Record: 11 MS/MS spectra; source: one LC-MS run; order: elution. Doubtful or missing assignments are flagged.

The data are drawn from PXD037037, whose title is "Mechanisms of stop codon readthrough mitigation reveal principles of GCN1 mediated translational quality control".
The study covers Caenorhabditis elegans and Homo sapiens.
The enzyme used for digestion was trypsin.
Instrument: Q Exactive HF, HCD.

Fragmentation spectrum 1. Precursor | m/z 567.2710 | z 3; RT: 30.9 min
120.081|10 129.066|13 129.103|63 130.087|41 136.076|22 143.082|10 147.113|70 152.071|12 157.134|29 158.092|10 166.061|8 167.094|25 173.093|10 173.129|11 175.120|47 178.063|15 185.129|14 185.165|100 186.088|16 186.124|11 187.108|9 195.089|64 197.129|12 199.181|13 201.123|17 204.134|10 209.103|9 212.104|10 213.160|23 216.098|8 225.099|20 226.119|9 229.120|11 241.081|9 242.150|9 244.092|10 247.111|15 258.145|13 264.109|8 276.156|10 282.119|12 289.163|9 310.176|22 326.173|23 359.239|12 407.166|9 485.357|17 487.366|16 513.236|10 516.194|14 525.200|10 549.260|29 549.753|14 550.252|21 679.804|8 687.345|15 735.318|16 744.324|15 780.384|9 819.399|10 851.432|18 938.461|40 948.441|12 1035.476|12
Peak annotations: y1 +K at 147.113, y2 +Y at 310.176, y6 at 819.399, y7 +E at 948.441, y8 +S at 1035.476, y11²⁺ +EGH at 679.804, y12²⁺ +E at 744.324, b2 +LV at 213.160, y1-H2O at 129.103, y1-NH3 at 130.087, y12-H2O²⁺ at 735.318, a2 at 185.165, GHS-H2O internal at 264.109, GHS internal at 282.119, imm. Y at 136.076
Proposed sequence: LVEEGHSEH(+15.99)DQIYK (prob. 70%)

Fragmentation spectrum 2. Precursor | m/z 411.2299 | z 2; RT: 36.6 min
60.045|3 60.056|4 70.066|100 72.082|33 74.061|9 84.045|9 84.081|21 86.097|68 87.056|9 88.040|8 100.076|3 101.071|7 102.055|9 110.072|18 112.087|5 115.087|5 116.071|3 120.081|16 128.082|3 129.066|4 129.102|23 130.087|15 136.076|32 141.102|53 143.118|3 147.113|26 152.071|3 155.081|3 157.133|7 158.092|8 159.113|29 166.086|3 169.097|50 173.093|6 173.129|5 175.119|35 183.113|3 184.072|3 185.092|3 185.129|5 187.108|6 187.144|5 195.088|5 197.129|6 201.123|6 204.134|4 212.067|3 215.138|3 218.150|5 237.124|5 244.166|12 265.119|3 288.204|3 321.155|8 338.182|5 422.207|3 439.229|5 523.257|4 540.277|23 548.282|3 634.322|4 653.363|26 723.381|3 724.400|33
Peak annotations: y1 +R at 175.119, y2 +Y at 338.182, y3 +T at 439.229, y4 +T at 540.277, y5 +I at 653.363, y6 +A at 724.400, b2 +PA at 169.097, y1-NH3 at 158.092, y2-NH3 at 321.155, y3-NH3 at 422.207, y4-NH3 at 523.257, a2 at 141.102, AI-CO internal at 157.133, AI internal at 185.129, IT-CO internal at 187.144, IT-H2O internal at 197.129, IT internal at 215.138, TY-CO internal at 237.124, TY internal at 265.119, imm. P at 70.066, imm. T at 74.061, imm. L/I at 86.097, imm. R-NH3 at 112.087, imm. Y at 136.076
Proposed sequence: PAITTYR (prob. 99%)

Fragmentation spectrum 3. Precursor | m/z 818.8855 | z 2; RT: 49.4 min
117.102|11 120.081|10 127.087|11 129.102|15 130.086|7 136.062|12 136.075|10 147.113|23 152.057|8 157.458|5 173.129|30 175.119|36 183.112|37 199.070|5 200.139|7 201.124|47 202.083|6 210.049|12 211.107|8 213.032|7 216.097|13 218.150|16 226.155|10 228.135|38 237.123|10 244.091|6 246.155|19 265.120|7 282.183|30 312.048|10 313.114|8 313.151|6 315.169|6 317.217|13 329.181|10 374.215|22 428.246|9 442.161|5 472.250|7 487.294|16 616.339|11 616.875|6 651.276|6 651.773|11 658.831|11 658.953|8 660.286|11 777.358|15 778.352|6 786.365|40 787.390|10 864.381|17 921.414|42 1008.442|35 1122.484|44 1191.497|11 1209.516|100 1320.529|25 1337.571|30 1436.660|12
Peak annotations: no assignments
Proposed sequence: no reliable match

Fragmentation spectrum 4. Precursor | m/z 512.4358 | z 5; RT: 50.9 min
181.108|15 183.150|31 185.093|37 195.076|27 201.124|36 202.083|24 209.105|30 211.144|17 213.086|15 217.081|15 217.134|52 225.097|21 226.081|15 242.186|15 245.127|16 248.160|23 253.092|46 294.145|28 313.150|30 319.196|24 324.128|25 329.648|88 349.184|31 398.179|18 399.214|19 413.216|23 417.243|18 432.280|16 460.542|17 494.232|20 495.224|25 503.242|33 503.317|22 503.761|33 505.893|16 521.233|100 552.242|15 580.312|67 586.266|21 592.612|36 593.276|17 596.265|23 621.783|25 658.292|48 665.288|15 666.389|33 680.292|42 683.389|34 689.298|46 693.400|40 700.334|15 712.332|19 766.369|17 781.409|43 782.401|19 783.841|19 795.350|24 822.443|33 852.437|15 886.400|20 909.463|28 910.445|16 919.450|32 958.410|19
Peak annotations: y3 +SSR at 349.184, y5 +GD at 521.233, y6 +H at 658.292, y6²⁺ at 329.648, y7 +H at 795.350, y7²⁺ at 398.179, y8 +Y at 958.410, y10²⁺ +NV at 586.266, y11²⁺ +A at 621.783, y12³⁺ +H at 460.542, y16³⁺ at 592.612, y2-NH3 at 245.127, b2-H2O at 213.086, DHA internal at 324.128
Proposed sequence: ETDLDHAPIADHANVYHHGDSSR picked at isotope +1 (prob. 90%)

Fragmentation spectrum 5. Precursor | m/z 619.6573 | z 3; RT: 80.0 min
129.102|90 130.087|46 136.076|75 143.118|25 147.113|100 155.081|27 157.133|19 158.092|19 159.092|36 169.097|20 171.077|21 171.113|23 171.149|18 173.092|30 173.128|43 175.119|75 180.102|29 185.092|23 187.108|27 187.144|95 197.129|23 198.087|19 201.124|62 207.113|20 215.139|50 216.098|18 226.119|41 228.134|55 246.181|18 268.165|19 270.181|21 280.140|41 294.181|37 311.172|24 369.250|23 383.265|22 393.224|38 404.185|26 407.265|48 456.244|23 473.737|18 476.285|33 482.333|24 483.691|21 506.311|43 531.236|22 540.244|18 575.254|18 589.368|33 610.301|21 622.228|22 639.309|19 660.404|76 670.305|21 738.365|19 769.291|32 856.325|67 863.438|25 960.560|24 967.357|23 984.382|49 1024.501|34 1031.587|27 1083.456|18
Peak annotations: y1 +R at 175.119, y4 +TIS at 476.285, y5 +L at 589.368, y6 +A at 660.404, y9 +NSV at 960.560, y10 +A at 1031.587, b2 +QS at 216.098, y1-NH3 at 158.092, b2-H2O at 198.087, b3-H2O at 311.172, b6-H2O at 670.305, b7-H2O²⁺ at 404.185, b10-H2O²⁺ at 540.244
Proposed sequence: QSLTEEHANSVALTISR picked at isotope +1 (prob. 90%)

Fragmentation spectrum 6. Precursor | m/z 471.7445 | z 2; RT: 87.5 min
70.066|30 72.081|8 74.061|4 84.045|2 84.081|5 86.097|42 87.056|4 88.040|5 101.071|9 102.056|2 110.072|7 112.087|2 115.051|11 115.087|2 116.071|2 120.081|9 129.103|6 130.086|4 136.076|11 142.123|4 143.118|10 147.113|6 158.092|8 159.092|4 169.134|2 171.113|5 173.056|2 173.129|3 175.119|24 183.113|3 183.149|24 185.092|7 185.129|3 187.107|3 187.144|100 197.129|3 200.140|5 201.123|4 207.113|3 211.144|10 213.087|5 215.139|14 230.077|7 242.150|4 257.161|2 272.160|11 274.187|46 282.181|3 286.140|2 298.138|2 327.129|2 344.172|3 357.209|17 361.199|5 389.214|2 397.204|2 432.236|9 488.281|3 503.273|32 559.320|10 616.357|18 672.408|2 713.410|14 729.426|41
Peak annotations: y1 +R at 175.119, y2 +W at 361.199, y3 +A at 432.236, y4 +A at 503.273, y5 +L at 616.357, y6 +P at 713.410, y6²⁺ at 357.209, b2 +GG at 115.051, b3 +D at 230.077, b4 +P at 327.129, y1-NH3 at 158.092, y2-NH3 at 344.172, a2 at 87.056, PLA internal at 282.181, imm. P at 70.066, imm. L/I at 86.097, imm. D at 88.040, imm. R-NH3 at 112.087, imm. W at 159.092
Proposed sequence: GGDPLAAWR (prob. 99%)

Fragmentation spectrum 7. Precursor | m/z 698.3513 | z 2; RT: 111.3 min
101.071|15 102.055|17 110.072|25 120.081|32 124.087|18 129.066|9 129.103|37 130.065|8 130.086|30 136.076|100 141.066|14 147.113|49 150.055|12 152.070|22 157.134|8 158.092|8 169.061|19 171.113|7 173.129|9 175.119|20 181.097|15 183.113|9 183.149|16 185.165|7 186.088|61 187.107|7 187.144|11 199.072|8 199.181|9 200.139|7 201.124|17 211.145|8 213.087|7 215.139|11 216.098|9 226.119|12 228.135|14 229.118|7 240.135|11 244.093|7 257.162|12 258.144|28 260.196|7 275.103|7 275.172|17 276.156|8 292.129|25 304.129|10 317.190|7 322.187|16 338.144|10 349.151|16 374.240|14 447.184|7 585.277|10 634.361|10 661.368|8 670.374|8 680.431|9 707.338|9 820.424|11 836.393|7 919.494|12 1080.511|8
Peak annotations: y1 +K at 147.113, y2 +Q at 275.172, y3 +V at 374.240, y5 +DW(+31.99) at 707.338, y6 +I at 820.424, y7 +V at 919.494, b2 +AN at 186.088, b3 +Y at 349.151, y1-H2O at 129.103, y1-NH3 at 130.086, y2-H2O at 257.162, y2-NH3 at 258.144, b2-NH3 at 169.061, a2 at 158.092, imm. Q at 101.071, imm. Y at 136.076
Proposed sequence: ANYQVIDW(+31.99)VQK (prob. 85%)

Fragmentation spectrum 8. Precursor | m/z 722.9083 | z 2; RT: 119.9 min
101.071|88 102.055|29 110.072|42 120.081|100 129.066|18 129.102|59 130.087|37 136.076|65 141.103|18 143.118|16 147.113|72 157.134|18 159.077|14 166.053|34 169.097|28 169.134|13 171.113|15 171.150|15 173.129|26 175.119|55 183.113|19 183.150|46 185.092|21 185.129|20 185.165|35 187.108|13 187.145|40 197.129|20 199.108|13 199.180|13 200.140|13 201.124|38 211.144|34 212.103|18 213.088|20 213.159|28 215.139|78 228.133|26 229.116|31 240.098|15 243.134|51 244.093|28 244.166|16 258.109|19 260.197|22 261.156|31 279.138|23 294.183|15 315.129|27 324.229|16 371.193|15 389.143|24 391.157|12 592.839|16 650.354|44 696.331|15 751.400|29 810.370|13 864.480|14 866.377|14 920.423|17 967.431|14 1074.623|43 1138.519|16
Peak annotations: y1 +K at 147.113, y2 +L at 260.197, y5 +P(+15.99)NY at 650.354, y6 +T at 751.400, y7 +L at 864.480, y9 +PL at 1074.623, b2 +LE at 243.134, b3 +Q at 371.193, y1-H2O at 129.102, y1-NH3 at 130.087, y10-H2O²⁺ at 592.839, a2 at 215.139, PLL internal at 324.229, imm. Q at 101.071, imm. E at 102.055, imm. Y at 136.076
Proposed sequence: LEQPLLTP(+15.99)NYLK (prob. 70%)

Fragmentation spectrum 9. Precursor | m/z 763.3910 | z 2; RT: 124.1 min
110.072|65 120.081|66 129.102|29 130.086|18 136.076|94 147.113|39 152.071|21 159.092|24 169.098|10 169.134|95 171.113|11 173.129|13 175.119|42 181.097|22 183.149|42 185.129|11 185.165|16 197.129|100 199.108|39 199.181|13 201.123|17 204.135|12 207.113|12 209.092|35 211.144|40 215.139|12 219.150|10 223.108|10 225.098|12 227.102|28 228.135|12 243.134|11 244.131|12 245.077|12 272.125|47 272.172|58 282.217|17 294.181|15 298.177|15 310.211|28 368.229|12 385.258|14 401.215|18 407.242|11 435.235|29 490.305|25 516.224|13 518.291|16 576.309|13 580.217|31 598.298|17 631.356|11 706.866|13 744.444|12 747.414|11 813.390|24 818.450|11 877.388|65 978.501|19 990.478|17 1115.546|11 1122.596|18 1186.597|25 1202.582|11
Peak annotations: y4 at 580.217, y7 +PTV at 877.388, y8 +I at 990.478, y10 +PV at 1186.597, b2 +EP at 227.102, b2-H2O at 209.092, b5-H2O at 518.291, a2 at 199.108, PTV internal at 298.177, IPV internal at 310.211, imm. H at 110.072, imm. Y at 136.076
Proposed sequence: EPIPVIPTVH(+15.99)YNM (prob. 55%)

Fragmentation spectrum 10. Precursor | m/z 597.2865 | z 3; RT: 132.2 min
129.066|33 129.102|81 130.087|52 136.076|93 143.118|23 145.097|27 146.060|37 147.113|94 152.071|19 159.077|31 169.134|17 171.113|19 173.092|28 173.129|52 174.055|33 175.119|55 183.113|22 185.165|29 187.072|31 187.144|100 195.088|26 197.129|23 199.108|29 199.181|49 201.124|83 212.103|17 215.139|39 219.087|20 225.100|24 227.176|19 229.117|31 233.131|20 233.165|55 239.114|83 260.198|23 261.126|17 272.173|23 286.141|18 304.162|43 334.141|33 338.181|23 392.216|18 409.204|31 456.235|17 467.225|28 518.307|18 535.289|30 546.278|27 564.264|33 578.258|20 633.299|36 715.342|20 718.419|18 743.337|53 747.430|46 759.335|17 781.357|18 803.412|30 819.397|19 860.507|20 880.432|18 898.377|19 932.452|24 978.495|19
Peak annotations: no assignments
Proposed sequence: not identified

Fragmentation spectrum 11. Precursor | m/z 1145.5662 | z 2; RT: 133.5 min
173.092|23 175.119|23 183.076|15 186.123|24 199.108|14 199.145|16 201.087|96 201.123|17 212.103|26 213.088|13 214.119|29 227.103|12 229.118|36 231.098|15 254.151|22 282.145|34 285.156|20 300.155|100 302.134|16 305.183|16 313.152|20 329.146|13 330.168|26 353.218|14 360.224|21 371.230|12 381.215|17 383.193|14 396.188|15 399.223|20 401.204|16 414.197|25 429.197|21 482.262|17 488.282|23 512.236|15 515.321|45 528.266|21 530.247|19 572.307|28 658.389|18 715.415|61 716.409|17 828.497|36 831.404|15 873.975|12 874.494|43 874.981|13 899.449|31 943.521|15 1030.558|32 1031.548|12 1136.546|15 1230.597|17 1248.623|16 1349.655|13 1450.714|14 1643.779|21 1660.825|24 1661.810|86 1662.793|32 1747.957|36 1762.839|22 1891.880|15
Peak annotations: y3 +NVK at 360.224, y4 +Q at 488.282, y6 +GL at 658.389, y7 +G at 715.415, y8 +I at 828.497, y9 +D at 943.521, y10 +S at 1030.558, y11 +W(+31.99) at 1248.623, y12 +T at 1349.655, y13 +T at 1450.714, y15 +PN at 1661.810, y15²⁺ at 831.404, b2 +EA at 201.087, b3 +V at 300.155, b4 +V at 399.223, b5 +E at 528.266, y11-H2O at 1230.597, b2-H2O at 183.076, b3-H2O at 282.145, b4-H2O at 381.215, a2 at 173.092, a4 at 371.230, precursor-H2O²⁺ at 1136.546, NV-CO internal at 186.123, TP internal at 199.108, VV internal at 199.145, VE-CO internal at 201.123, PN internal at 212.103, ET-H2O internal at 213.088, NV internal at 214.119, VE internal at 229.118, ET internal at 231.098, TPN internal at 313.152, VET internal at 330.168, TPNT internal at 414.197
Proposed sequence: EAVVETPNTTW(+31.99)SDIGGLQNVK (prob. 90%)